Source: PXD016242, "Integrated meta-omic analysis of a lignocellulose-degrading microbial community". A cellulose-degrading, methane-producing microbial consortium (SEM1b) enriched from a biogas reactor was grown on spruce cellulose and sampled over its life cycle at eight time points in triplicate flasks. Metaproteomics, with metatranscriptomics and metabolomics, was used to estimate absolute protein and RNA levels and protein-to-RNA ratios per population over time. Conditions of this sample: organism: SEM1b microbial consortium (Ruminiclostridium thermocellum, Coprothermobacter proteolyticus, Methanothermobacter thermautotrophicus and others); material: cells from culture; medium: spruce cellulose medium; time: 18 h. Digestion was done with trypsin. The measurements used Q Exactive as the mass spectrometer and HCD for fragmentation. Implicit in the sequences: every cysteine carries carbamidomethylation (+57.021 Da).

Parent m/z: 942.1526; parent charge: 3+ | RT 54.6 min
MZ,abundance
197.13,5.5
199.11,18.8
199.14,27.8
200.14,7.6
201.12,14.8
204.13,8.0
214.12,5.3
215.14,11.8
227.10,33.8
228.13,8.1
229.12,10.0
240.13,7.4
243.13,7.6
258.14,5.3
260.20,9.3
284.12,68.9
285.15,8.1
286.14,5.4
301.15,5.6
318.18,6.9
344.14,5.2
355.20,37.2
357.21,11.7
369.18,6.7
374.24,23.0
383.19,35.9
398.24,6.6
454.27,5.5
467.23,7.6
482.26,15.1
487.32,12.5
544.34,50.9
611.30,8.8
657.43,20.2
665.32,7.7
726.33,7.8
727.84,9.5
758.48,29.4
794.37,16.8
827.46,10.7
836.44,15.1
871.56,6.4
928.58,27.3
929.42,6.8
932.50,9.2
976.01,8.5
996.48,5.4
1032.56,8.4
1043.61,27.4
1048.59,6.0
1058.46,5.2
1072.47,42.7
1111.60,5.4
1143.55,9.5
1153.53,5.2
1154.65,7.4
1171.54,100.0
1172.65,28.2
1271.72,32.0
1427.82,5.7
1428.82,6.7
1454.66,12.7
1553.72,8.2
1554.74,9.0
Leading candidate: LEGLDHEFMVPEGVVEDGLTIGLNLK - 99%
Molecular formula: C126H202N30O41S
Theoretical neutral mass: 2823.4364 Da
Precursor error: -0.2 ppm
Intensity explained: 82%
Backbone bonds with an ion: 18 of 25
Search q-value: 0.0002
From protein: DNA-directed RNA polymerase subunit alpha (COPRO5265_0985, B5Y960)
Position in protein: 62-87
Order not fixed by the main ion series: L1-E2, G3-H6, F8-M9, P11-E12, L25-K26
Fragment annotation: 197.13 is int(VP) | 199.11 is int(PE-CO) | 199.14 is int(VV) | 200.14 is int(LN-CO) | 201.12 is int(LD-CO) | 215.14 is a2 | 227.10 is int(PE) | 228.13 is int(LN) | 229.12 is int(LD) | 243.13 is b2 | 260.20 is y2 | 284.12 is int(PEG) | 285.15 is int(GLN) | 286.14 is int(GLD) | 344.14 is int(VED) | 357.21 is y3-NH3 | 374.24 is y3 | 383.19 is int(VPEG) | 398.24 is int(IGLN) | 482.26 is int(PEGVV) | 487.32 is y4 | 544.34 is y5 | 611.30 is int(PEGVVE) | 657.43 is y6 | 665.32 is b6 | 727.84 is b13++ | 758.48 is y7 | 794.37 is b7 | 827.46 is y16++ | 871.56 is y8 | 928.58 is y9 | 1043.61 is y10 | 1072.47 is b9 | 1143.55 is a10 | 1153.53 is b10-H2O | 1171.54 is b10 | 1172.65 is y11 | 1271.72 is y12 | 1427.82 is y14 | 1428.82 is y14 M+1 | 1454.66 is b13 | 1553.72 is b14 | 1554.74 is b14 M+1